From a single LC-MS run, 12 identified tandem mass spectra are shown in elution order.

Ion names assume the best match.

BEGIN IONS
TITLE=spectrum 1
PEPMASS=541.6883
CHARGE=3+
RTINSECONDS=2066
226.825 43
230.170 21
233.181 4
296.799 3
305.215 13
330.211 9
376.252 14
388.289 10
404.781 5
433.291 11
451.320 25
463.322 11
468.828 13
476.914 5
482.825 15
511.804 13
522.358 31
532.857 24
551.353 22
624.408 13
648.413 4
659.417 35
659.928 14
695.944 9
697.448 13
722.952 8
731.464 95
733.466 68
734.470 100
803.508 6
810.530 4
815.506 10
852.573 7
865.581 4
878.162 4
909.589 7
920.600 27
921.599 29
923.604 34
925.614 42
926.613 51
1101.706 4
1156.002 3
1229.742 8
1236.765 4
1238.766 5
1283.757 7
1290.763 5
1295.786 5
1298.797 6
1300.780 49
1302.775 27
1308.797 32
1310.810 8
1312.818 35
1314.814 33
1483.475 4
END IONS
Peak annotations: y1 +K(tmtpro) = 451.320, y2 +A = 522.358, y3 +H = 659.417, y3²⁺ = 330.211, y5 +GV = 815.506, y6²⁺ +K(tmtpro) = 624.408, b1 +(tmtpro)-A = 376.252, b2²⁺ +K(tmtpro) = 404.781, b3 +G = 865.581, b3²⁺ = 433.291, b4²⁺ +V = 482.825, b5 +H = 1101.706, b5²⁺ = 551.353, intact tag = 305.215
Rank 1: (tmtpro)-AK(tmtpro)GVHAK(tmtpro)
Confidence: 99%
Modifications: a TMTpro tag on the N-terminus, a TMTpro tag on K2 and a TMTpro tag on K7; Formula: C55[13C]21H130N14[15N]6O17; Calculated monoisotopic mass: 1622.0449 Da; Precursor mass error: -1.2 ppm

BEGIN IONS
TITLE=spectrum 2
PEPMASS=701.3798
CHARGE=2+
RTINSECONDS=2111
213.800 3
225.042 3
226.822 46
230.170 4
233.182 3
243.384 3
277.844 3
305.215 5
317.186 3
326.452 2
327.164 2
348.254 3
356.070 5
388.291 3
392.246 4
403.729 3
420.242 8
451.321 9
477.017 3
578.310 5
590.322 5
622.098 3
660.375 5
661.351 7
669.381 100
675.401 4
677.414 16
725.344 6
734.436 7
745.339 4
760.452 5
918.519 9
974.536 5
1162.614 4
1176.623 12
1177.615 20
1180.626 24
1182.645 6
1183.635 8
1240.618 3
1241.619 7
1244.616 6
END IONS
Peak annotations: y1 +K(tmtpro) = 451.321, y3 +PE = 677.414, b1 +(tmtpro)-D = 420.242, b3 +GT = 578.310, b4 +M(ox) = 725.344, y4-CH4SO = 760.452, y6-CH4SO = 918.519, b4-CH4SO = 661.351, a1 = 392.246, p-CH4SO²⁺ = 669.381, intact tag = 305.215
Rank 1: (tmtpro)-DGTM(ox)PEK(tmtpro)
Confidence: 90%
Modifications: a TMTpro tag on the N-terminus, oxidation on M4 and a TMTpro tag on K7; Formula: C47[13C]14H102N10[15N]4O20S; Calculated monoisotopic mass: 1400.7467 Da; Precursor mass error: -1.2 ppm

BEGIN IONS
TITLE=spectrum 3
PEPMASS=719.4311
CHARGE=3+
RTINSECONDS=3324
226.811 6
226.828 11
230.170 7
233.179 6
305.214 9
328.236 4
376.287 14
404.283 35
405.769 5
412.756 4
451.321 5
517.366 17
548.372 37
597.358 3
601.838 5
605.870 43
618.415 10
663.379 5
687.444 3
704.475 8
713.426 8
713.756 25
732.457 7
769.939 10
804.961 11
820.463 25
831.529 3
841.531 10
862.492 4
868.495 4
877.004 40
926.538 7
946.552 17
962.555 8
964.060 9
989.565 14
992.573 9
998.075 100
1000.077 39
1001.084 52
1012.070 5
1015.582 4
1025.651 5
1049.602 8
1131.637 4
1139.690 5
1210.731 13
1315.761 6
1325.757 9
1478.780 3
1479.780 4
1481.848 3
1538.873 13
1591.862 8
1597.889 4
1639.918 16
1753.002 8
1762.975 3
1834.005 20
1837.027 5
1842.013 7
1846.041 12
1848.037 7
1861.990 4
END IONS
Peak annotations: y1 +K(tmtpro) = 451.321, y2 +P = 548.372, y3 +R = 704.475, y4 +H = 841.531, y6 +AL = 1025.651, y7 +N = 1139.690, y8 +A = 1210.731, y8²⁺ = 605.870, y9 +D = 1325.757, y9²⁺ = 663.379, y11 +GV = 1481.848, y12 +G = 1538.873, y12²⁺ = 769.939, y13 +T = 1639.918, y13²⁺ = 820.463, y14 +L = 1753.002, y14²⁺ = 877.004, b1 +(tmtpro)-V = 404.283, b2 +L = 517.366, b3 +T = 618.415, b5 +GG = 732.457, b6 +V = 831.529, b7 +D = 946.552, b9 +AN = 1131.637, b11 +AL = 1315.761, b13²⁺ +HR = 804.961, y3-NH3 = 687.444, y4-NH3²⁺ = 412.756, y8-NH3²⁺ = 597.358, y14-NH3²⁺ = 868.495, a1 = 376.287, p-H2O³⁺ = 713.426, p-NH3³⁺ = 713.756, intact tag = 305.214
Rank 1: (tmtpro)-VLTGGVDANALHRPK(tmtpro)
Confidence: 99%
Modifications: a TMTpro tag on the N-terminus and a TMTpro tag on K15; Formula: C83[13C]14H164N24[15N]4O26; Calculated monoisotopic mass: 2155.2723 Da; Precursor mass error: -0.4 ppm

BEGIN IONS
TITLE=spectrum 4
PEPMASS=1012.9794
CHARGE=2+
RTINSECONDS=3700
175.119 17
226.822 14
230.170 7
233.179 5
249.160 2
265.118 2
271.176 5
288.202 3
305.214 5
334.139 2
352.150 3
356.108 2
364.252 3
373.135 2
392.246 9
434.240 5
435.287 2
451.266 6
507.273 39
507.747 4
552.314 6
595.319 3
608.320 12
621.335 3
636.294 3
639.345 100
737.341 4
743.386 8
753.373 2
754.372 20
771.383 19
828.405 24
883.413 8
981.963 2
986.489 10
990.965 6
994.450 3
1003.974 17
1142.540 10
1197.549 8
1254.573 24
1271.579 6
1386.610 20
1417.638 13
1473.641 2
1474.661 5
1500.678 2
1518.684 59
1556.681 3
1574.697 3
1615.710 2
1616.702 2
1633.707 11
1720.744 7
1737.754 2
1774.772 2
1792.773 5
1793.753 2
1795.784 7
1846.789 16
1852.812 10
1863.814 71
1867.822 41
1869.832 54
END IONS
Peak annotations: y1 +R = 175.119, y2 +I = 288.202, y3 +Y = 451.266, y4 +T = 552.314, y5 +S = 639.345, y6 +D = 754.372, y7 +E = 883.413, y9 +WQ = 1197.549, y10 +G = 1254.573, y11 +Y = 1417.638, y12 +T = 1518.684, y13 +D = 1633.707, b1 +(tmtpro)-S = 392.246, b2 +D = 507.273, b3 +T = 608.320, b4 +Y = 771.383, b5 +G = 828.405, b7 +WQ = 1142.540, b8 +E = 1271.579, b9 +D = 1386.610, b10 +S = 1473.641, b11 +T = 1574.697, b12 +Y = 1737.754, y2-NH3 = 271.176, y3-NH3 = 434.240, y5-H2O = 621.335, y6-NH3 = 737.341, y8-NH3 = 994.450, y12-H2O = 1500.678, y13-H2O = 1615.710, b4-H2O = 753.373, b11-H2O = 1556.681, a1 = 364.252, a4 = 743.386, p-H2O²⁺ = 1003.974, internal-TY = 265.118, internal-STY-H2O = 334.139, internal-STY = 352.150, internal-QED = 373.135, intact tag = 305.214, y13-H2O M+1 = 1616.702
Rank 1: (tmtpro)-SDTYGWQEDSTYIR
Confidence: 99%
Modifications: a TMTpro tag on the N-terminus; Formula: C83[13C]7H130N20[15N]2O31; Calculated monoisotopic mass: 2023.9448 Da; Precursor mass error: -0.3 ppm

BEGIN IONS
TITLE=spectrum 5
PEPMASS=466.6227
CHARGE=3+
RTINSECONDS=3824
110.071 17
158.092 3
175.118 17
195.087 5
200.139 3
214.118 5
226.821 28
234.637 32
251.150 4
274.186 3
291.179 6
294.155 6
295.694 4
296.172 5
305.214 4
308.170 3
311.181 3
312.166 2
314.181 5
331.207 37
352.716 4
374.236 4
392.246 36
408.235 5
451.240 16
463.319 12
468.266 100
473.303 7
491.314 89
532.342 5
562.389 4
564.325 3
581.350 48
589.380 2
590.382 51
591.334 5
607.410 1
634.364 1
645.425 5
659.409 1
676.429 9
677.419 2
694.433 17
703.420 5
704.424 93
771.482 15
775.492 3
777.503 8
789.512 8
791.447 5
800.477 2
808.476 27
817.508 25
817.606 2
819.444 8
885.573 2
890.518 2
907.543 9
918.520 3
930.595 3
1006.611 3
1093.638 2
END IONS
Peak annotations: y1 +R = 175.118, y2 +V = 274.186, y3 +G = 331.207, y4 +H = 468.266, y4²⁺ = 234.637, y5 +I = 581.350, y5²⁺ = 291.179, y6 +L = 694.433, y7 +N = 808.476, y8 +V = 907.543, y9 +V = 1006.611, b1 +(tmtpro)-S = 392.246, b2 +V = 491.314, b3 +V = 590.382, b4 +N = 704.424, b5 +L = 817.508, b6 +I = 930.595, y1-NH3 = 158.092, y3-NH3 = 314.181, y4-NH3 = 451.240, y5-NH3 = 564.325, y7-NH3 = 791.447, y8-NH3 = 890.518, b2-H2O = 473.303, b5-NH3 = 800.477, a2 = 463.319, a3 = 562.389, a4 = 676.429, a5 = 789.512, internal-HG = 195.087, internal-VN = 214.118, internal-IH = 251.150, internal-HGV = 294.155, internal-IHG = 308.170, Imm-H = 110.071, intact tag = 305.214
Rank 1: (tmtpro)-SVVNLIHGVR
Confidence: 99%
Modifications: a TMTpro tag on the N-terminus; Formula: C56[13C]7H109N17[15N]2O16; Calculated monoisotopic mass: 1396.8475 Da; Precursor mass error: -0.9 ppm

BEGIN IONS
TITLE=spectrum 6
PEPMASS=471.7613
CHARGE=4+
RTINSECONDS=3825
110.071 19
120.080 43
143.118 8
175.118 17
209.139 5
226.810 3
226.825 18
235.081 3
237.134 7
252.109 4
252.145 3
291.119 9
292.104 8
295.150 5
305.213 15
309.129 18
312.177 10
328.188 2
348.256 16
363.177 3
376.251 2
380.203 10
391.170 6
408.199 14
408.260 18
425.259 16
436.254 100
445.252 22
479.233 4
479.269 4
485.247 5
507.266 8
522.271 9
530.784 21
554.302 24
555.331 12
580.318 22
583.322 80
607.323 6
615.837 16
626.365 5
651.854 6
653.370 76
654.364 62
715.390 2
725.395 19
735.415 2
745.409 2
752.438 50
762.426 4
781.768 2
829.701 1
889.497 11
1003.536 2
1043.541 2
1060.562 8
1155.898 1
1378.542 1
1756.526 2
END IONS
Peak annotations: y1 +R = 175.118, y2 +H = 312.177, y3 +L = 425.259, y4 +E = 554.302, y5 +V = 653.370, y6 +V = 752.438, y7 +H = 889.497, y7²⁺ = 445.252, y8 +N = 1003.536, y9 +G = 1060.562, y9²⁺ = 530.784, y10²⁺ +V = 580.318, y11²⁺ +A = 615.837, b1 +(tmtpro)-M = 436.254, b2 +F = 583.322, b3 +A = 654.364, b4 +A = 725.395, y2-NH3 = 295.150, y6-NH3 = 735.415, y9-NH3 = 1043.541, y9-NH3²⁺ = 522.271, b9-H2O²⁺ = 607.323, a1 = 408.260, a2 = 555.331, a3 = 626.365, internal-HV-CO = 209.139, internal-HV = 237.134, internal-NH = 252.109, internal-GNH = 309.129, internal-VVE = 328.188, internal-VGNH = 408.199, Imm-H = 110.071, Imm-F = 120.080, intact tag = 305.213
Rank 1: (tmtpro)-MFAAVGNHVVELHR
Confidence: 99%
Modifications: a TMTpro tag on the N-terminus; Formula: C78[13C]7H135N23[15N]2O21S; Calculated monoisotopic mass: 1883.0161 Da; Precursor mass error: +0.0 ppm

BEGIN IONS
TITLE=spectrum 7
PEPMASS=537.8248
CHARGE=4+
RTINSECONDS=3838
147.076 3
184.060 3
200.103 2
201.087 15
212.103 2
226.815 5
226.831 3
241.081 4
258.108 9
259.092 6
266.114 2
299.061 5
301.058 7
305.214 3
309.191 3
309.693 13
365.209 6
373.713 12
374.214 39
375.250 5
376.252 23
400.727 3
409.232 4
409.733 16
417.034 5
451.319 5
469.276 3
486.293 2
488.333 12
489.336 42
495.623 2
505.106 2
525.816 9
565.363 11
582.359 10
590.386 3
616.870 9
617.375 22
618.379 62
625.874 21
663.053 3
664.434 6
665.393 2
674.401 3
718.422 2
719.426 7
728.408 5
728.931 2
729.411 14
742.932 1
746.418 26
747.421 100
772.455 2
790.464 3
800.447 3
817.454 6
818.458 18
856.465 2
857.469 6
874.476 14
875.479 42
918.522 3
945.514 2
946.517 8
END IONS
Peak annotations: y1 +K(tmtpro) = 451.319, y2 +N = 565.363, y3 +V = 664.434, b5²⁺ = 469.276, b6²⁺ +L = 525.816, b7²⁺ +I = 582.359, b8²⁺ +S = 625.874, b9²⁺ +P = 674.401, b10²⁺ +H = 742.932, b10³⁺ = 495.623, b8-H2O²⁺ = 616.870, b9-H2O²⁺ = 665.393, intact tag = 305.214
Rank 1: (tmtpro)-ERFTVLISPHVNK(tmtpro)
Confidence: 90%
Modifications: a TMTpro tag on the N-terminus and a TMTpro tag on K13; Formula: C86[13C]14H164N22[15N]4O25; Calculated monoisotopic mass: 2147.2712 Da; Precursor mass error: -0.5 ppm

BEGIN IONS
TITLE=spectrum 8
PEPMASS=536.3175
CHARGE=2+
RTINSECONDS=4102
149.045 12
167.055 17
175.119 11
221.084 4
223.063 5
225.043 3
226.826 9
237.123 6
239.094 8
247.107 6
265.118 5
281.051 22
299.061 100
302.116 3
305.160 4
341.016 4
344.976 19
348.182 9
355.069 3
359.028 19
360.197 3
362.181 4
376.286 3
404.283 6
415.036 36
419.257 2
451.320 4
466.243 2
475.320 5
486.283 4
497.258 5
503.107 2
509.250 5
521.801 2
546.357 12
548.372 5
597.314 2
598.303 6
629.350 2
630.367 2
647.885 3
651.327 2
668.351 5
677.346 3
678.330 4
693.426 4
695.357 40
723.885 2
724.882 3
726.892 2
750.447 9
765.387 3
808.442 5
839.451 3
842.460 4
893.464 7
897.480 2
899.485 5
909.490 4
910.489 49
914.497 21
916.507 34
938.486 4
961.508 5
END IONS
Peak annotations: y1 +R = 175.119, y5 = 597.314, y6 +A = 668.351, b1 +(tmtpro)-V = 404.283, b2 +A = 475.320, b3 +A = 546.357, b4 +F = 693.426, b5 +G = 750.447, y2-NH3 = 305.160, y3-NH3 = 362.181, y4-NH3 = 509.250, y6-NH3 = 651.327, a1 = 376.286
Rank 1: (tmtpro)-VAAFGFR
Confidence: 90%
Modifications: a TMTpro tag on the N-terminus; Formula: C45[13C]7H79N11[15N]2O11; Calculated monoisotopic mass: 1070.6198 Da; Precursor mass error: +0.6 ppm

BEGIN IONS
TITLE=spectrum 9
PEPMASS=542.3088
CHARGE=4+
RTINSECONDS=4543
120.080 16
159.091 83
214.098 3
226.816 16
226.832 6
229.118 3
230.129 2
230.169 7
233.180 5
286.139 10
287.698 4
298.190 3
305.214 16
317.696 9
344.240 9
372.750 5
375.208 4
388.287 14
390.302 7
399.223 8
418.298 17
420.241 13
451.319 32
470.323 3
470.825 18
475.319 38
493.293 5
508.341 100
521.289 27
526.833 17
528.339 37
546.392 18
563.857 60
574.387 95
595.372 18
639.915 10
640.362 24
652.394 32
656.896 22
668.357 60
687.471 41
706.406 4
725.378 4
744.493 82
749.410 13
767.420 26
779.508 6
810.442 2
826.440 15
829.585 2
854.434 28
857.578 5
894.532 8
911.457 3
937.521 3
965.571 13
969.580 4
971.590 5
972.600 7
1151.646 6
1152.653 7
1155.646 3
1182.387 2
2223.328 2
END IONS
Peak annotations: y1 +K(tmtpro) = 451.319, y2 +G = 508.341, y3²⁺ +K(tmtpro) = 470.825, y4²⁺ +D = 528.339, y5²⁺ +A = 563.857, y6²⁺ +W = 656.896, b1 +(tmtpro)-D = 420.241, b2 +T = 521.289, b3 +F = 668.357, b4 +W = 854.434, a2 = 493.293, a3 = 640.362, a4 = 826.440, Imm-F = 120.080, Imm-W = 159.091, intact tag = 305.214
Rank 1: (tmtpro)-DTFWWADK(tmtpro)GK(tmtpro)
Confidence: 99%
Modifications: a TMTpro tag on the N-terminus, a TMTpro tag on K8 and a TMTpro tag on K10; Formula: C84[13C]21H155N17[15N]6O25; Calculated monoisotopic mass: 2165.2091 Da; Precursor mass error: -1.4 ppm

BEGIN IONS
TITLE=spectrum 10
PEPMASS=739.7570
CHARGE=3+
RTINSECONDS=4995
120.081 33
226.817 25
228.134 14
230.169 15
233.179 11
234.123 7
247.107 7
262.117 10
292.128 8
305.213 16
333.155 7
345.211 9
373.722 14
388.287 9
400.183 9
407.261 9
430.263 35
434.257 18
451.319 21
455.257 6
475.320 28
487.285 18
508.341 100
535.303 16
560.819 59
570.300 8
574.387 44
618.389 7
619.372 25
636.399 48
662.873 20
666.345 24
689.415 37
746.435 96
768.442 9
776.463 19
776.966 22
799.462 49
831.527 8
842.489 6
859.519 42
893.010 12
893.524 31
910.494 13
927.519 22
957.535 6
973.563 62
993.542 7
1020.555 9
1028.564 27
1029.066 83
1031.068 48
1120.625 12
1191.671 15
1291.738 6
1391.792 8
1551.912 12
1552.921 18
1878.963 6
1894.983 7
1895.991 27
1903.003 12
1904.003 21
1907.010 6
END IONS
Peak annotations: y4 = 570.300, y7 +PLL = 893.524, y10 +PEK(tmtpro) = 1551.912, y10²⁺ = 776.463, b1 +(tmtpro)-E = 434.257, b2 +T = 535.303, b3 +M = 666.345, b6²⁺ +PEK(tmtpro) = 662.873, Imm-F = 120.081, intact tag = 305.213, y10²⁺ M+1 = 776.966, y10 M+1 = 1552.921
Rank 1: (tmtpro)-ETMPEK(tmtpro)PLLFTFR
Confidence: 90%
Modifications: a TMTpro tag on the N-terminus and a TMTpro tag on K6; Formula: C91[13C]14H167N19[15N]4O26S; Calculated monoisotopic mass: 2216.2524 Da; Precursor mass error: -1.5 ppm

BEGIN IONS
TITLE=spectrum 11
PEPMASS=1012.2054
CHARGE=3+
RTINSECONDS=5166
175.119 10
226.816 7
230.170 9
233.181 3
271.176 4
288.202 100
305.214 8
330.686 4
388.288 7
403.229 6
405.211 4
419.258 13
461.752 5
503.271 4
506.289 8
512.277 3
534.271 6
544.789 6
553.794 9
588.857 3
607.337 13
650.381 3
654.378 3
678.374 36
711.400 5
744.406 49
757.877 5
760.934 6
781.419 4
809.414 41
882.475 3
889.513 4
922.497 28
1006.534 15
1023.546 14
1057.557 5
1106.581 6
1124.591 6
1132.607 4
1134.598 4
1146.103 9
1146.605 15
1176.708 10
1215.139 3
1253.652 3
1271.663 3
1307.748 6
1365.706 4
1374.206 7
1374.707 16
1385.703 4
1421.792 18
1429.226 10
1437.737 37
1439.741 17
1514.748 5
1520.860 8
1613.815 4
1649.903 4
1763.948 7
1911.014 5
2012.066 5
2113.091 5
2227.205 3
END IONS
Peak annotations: y1 +R = 175.119, y2 +L = 288.202, y3 +D = 403.229, y4 +M = 534.271, y6 +PI = 744.406, y7 +K(tmtpro) = 1176.708, y7²⁺ = 588.857, y8 +M = 1307.748, y8²⁺ = 654.378, y9 +N = 1421.792, y9²⁺ = 711.400, y10 +V = 1520.860, y10²⁺ = 760.934, y11 +E = 1649.903, y12 +N = 1763.948, y12²⁺ = 882.475, y13 +F = 1911.014, y14 +T = 2012.066, y14²⁺ = 1006.534, y15 +T = 2113.091, b1 +(tmtpro)-N = 419.258, b2 +S = 506.289, b3 +T = 607.337, b4 +A = 678.374, b5 +M = 809.414, b6 +L = 922.497, b7 +T = 1023.546, b8 +T = 1124.591, b9 +F = 1271.663, b10 +N = 1385.703, b11 +E = 1514.748, b12 +V = 1613.815, b15²⁺ +NMK(tmtpro) = 1146.103, b19²⁺ = 1374.206, y2-NH3 = 271.176, b8-H2O = 1106.581, b9-H2O = 1253.652, a4 = 650.381, a5 = 781.419, intact tag = 305.214, b15²⁺ M+1 = 1146.605, b19²⁺ M+1 = 1374.707
Rank 1: (tmtpro)-NSTAMLTTFNEVNMK(tmtpro)PIMDLR
Confidence: 99%
Modifications: a TMTpro tag on the N-terminus and a TMTpro tag on K15; Formula: C119[13C]14H222N30[15N]4O39S3; Calculated monoisotopic mass: 3033.5947 Da; Precursor mass error: -0.1 ppm

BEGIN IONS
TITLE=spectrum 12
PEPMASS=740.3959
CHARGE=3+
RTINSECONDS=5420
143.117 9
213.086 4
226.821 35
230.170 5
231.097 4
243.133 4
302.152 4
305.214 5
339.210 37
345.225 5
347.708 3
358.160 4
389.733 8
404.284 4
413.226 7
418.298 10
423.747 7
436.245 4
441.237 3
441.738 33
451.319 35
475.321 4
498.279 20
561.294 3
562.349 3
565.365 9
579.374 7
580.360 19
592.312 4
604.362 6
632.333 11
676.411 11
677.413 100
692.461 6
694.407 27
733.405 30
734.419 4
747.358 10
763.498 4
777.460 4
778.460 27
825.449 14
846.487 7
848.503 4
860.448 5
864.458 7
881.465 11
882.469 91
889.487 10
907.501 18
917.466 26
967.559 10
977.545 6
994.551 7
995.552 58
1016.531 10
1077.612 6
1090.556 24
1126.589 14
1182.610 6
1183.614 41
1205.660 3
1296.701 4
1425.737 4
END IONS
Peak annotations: y3 +AVR = 345.225, y5 +TD = 561.294, y6 +A = 632.333, y7 +D = 747.358, y8 +I = 860.448, y9 +G = 917.466, y10 +V = 1016.531, b1 +(tmtpro)-V = 404.284, b2 +A = 475.321, b3 +E = 604.362, b4 +E = 733.405, b5 +I = 846.487, b7 +ED = 1090.556, intact tag = 305.214
Rank 1: (tmtpro)-VAEEIEDIVGIDATDAVR
Confidence: 99%
Modifications: a TMTpro tag on the N-terminus; Formula: C89[13C]7H160N22[15N]2O35; Calculated monoisotopic mass: 2218.1653 Da; Precursor mass error: +0.2 ppm
Further peaks fit a co-eluting peptide: (tmtpro)-SITELVEEIHALGAK(tmtpro)/3 at m/z 740.10, with y1 = 451.319, y3 = 579.374, y4 = 692.461, y5 = 763.498, b5 = 848.503, b8 = 1205.660

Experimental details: The sample was digested using trypsin. Measured on Orbitrap Fusion Lumos.